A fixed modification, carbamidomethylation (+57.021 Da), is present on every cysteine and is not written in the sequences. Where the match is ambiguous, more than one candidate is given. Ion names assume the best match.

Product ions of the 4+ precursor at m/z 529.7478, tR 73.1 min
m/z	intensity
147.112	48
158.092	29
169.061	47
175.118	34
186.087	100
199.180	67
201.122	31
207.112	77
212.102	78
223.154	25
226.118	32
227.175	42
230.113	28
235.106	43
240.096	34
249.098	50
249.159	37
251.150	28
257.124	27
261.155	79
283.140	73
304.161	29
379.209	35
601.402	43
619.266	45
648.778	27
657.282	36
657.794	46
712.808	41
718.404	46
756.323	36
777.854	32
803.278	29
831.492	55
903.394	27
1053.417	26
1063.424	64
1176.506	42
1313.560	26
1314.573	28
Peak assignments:
* 147.11 = y(1)
* 261.16 = y(2)
* 619.27 = y(5)
* 756.32 = y(6)
* 903.39 = y(7)
* 1063.42 = y(8)
* 1176.51 = y(9)
* 1313.56 = y(10)
* 657.28 = y(10)++
* 777.85 = y(12)++
* 186.09 = b(2)
* 257.12 = b(3)
* 648.78 = y(10)-NH3++
* 712.81 = y(11)-NH3++
* 169.06 = b(2)-NH3
* 240.10 = b(3)-NH3
* 158.09 = a(2)
* 207.11 = internal AY-CO
* 223.15 = internal HI-CO
* 235.11 = internal AY
* 251.15 = internal HI
* 379.21 = internal LQH
* 1314.57 = y(10) iso1
First choice: ANAAAYLQHICFHNEDNK (99%)
Mods: only the fixed ones
Calculated mass: 2114.9592 Da
Intensity explained: 57%
Cleavages seen: 11 of 17
Measured neutral mass: 2114.962 Da
Order not shown by the fragments: A1-N2, A4-Y6, L7-Q8, N14-D16

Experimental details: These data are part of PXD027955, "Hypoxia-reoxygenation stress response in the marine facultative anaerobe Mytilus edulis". Taxonomy: Mytilus edulis. Recorded for this sample: material: digestive gland mitochondria; extract: phosphoprotein enrichment; treatment: hypoxia-reoxygenation (10 min anoxia, 15 min reoxygenation). Digested with trypsin. Instrument: Q Exactive.